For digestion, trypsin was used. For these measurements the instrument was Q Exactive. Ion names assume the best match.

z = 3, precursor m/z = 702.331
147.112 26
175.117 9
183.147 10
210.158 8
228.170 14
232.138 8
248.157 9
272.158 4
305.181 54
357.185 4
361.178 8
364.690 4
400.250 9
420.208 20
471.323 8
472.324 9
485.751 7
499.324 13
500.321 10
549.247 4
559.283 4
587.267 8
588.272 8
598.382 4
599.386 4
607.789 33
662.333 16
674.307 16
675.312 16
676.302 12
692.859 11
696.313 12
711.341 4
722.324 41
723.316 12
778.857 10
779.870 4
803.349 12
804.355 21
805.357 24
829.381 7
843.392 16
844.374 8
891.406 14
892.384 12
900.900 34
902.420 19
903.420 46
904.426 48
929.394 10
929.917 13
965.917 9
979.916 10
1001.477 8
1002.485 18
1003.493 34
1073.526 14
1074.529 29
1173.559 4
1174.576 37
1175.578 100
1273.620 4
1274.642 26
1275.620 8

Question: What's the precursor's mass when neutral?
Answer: Computed: 2103.971 Da. Method: (m/z − 1.00728) × 3.

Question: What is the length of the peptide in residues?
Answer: The peptide is 18 residues long.

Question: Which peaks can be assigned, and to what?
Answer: 147.112: y1 +K | 248.157: y2 +T | 305.181: y3 +G | 420.208: y4 +D | 549.247: y5 +E | 662.333: y6 +L | 891.406: y8 +ND | 357.185: b3 +RAE | 364.690: b6^2+ +SQR | 485.751: b8^2+ +LE | 607.789: b10^2+ +ED | 722.324: b12^2+ +ND | 778.857: b13^2+ +L | 843.392: b14^2+ +E | 900.900: b15^2+ +D | 965.917: y17-H2O^2+ | 711.341: b6-NH3 | 892.384: b15-NH3^2+ | 696.313: parent-H2O^3+

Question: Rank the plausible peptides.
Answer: RAESQRLEEDNDLEDGTK, near certain

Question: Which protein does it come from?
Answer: Valine amino-acid permease (BAP3, P41815), residues 61 to 78.